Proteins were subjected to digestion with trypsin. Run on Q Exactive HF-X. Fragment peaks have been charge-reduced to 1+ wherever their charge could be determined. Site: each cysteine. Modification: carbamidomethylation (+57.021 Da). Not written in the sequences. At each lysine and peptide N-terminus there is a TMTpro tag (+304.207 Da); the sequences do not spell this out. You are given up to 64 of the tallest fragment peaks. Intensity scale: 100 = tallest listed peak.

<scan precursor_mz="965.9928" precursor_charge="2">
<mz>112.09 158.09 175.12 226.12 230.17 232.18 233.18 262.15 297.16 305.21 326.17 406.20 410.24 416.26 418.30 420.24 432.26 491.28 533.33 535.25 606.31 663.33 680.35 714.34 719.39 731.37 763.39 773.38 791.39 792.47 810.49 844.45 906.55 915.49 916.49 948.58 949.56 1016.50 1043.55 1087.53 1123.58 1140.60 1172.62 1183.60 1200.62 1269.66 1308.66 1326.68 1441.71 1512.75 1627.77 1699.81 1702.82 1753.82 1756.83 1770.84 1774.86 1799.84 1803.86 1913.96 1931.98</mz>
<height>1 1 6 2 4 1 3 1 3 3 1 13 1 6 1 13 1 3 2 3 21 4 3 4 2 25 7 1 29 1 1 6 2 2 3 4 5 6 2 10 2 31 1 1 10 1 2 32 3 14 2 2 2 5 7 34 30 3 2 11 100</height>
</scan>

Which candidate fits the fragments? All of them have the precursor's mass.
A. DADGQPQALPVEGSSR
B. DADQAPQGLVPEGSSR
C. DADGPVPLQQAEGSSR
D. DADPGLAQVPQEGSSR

A

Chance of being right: 0.99
Identified fragments: 112.09: imm R-NH3; 158.09: y1-NH3; 175.12: y1; 226.12: internal-QP; 262.15: y2; 297.16: internal-PQA; 305.21: intact tag; 326.17: internal-PVE; 406.20: y4; 410.24: internal-PQAL; 420.24: b1; 491.28: b2; 535.25: y5; 606.31: b3; 663.33: b4; 714.34: y7-NH3; 731.37: y7; 763.39: a5; 773.38: b5-H2O; 791.39: b5; 844.45: y8; 915.49: y9; 1016.50: b7; 1043.55: y10; 1087.53: b8; 1123.58: y11-NH3; 1140.60: y11; 1172.62: a9; 1183.60: b9-NH3; 1200.62: b9; 1308.66: y13-NH3